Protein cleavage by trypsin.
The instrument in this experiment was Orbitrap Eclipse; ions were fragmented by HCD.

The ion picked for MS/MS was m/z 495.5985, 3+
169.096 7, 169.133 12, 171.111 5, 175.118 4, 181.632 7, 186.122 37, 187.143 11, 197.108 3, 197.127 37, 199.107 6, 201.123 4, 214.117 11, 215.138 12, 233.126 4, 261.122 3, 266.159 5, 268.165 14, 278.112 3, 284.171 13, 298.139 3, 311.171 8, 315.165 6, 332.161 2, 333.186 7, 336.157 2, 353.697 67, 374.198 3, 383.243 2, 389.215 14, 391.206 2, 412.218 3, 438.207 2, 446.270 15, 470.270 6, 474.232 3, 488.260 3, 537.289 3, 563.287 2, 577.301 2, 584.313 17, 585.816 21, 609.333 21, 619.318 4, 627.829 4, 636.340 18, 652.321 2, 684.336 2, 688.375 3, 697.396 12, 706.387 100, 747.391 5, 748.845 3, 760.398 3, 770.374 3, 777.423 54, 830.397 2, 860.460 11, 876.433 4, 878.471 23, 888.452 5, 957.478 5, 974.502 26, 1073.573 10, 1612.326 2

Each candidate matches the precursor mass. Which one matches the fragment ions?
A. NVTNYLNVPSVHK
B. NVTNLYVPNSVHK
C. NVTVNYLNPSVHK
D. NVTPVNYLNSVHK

Option D: NVTPVNYLNSVHK. The matched b and y ions number 7 for A, 8 for B, 7 for C and 14 for D.

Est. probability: 99%
Peak assignments:
m/z 284.171: y(2)
m/z 383.243: y(3)
m/z 470.270: y(4)
m/z 584.313: y(5)
m/z 697.396: y(6)
m/z 860.460: y(7)
m/z 974.502: y(8)
m/z 1073.573: y(9)
m/z 537.289: y(9)++
m/z 585.816: y(10)++
m/z 636.340: y(11)++
m/z 214.117: b(2)
m/z 315.165: b(3)
m/z 412.218: b(4)
m/z 266.159: y(2)-H2O
m/z 957.478: y(8)-NH3
m/z 577.301: y(10)-NH3++
m/z 627.829: y(11)-NH3++
m/z 298.139: b(3)-NH3
m/z 770.374: b(7)-H2O
m/z 186.122: a(2)
m/z 311.171: int. PVN
m/z 438.207: int. NSVH
m/z 474.232: int. PVNY